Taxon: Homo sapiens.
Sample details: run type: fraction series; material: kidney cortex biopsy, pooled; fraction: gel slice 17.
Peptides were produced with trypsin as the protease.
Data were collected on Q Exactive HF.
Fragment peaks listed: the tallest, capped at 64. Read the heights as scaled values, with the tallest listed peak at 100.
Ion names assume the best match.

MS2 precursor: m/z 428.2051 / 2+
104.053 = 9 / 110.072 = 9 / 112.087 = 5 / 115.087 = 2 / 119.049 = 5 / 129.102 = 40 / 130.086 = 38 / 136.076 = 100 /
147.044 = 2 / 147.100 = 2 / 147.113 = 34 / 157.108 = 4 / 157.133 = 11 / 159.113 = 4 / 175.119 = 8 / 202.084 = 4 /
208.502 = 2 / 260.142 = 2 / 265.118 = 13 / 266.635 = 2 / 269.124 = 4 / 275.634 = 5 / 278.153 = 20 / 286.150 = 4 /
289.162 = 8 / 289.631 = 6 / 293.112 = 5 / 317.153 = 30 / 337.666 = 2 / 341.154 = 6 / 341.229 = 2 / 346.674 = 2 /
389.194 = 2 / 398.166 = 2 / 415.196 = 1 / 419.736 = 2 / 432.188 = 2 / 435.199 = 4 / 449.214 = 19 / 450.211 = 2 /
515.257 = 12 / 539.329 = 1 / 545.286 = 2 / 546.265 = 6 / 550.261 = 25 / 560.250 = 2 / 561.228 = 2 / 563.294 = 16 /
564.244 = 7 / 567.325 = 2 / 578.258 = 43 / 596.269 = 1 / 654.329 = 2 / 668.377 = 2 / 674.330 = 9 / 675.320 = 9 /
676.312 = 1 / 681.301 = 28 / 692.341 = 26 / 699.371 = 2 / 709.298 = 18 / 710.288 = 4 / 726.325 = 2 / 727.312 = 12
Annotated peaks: 147.113 y1, 278.153 y2, 596.269 y6, 727.312 y7, 260.142 b2, 578.258 b6, 289.631 b6^2+, 709.298 b7, 129.102 y1-18, 130.086 y1-17, 710.288 y7-17, 560.250 b6-18, 561.228 b6-17, 550.261 a6, 681.301 a7, 104.053 immonium M
Rank 1: KMGSSSMK [0.90]
Modifications: none
Calculated monoisotopic mass: 854.3990 Da
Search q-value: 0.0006
Source protein: Bile salt-activated lipase (CEL, P19835)
Protein positions: 524-531
Species: Homo sapiens